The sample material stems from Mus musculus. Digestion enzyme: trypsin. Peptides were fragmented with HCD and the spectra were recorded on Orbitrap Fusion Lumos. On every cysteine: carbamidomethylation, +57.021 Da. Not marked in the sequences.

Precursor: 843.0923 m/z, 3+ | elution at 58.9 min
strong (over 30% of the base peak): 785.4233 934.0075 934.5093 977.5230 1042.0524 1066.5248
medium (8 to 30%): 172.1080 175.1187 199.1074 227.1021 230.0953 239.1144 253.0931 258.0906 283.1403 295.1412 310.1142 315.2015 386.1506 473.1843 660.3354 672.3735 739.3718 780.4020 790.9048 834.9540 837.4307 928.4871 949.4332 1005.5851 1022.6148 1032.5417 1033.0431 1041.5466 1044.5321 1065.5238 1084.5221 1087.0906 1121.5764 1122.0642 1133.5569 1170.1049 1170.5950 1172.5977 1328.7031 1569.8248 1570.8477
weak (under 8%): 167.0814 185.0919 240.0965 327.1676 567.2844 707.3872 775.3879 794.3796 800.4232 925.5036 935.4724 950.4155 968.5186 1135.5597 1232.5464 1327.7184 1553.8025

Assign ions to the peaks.
y1 at 175.1187 | internal-PCQ at 386.1506 | internal-SPCQ at 473.1843 | y12++ at 672.3735 | y21+++ at 780.4020 | y14++ at 785.4233 | y15++ at 834.9540 | precursor-NH3+++ at 837.4307 | y17-NH3++ at 925.5036 | y17++ at 934.0075 | y17++ isotope at 934.5093 | y18-H2O++ at 968.5186 | y18++ at 977.5230 | y9-NH3 at 1005.5851 | y9 at 1022.6148 | y19-H2O++ at 1032.5417 | y19-NH3++ at 1033.0431 | y19++ at 1041.5466 | y19++ isotope at 1042.0524 | y20++ at 1121.5764 | b21++ at 1133.5569 | y21++ at 1170.1049 | y14 at 1569.8248

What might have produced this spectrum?
TSPCQSPTVPEYSAPSLPIRPSR (almost certain)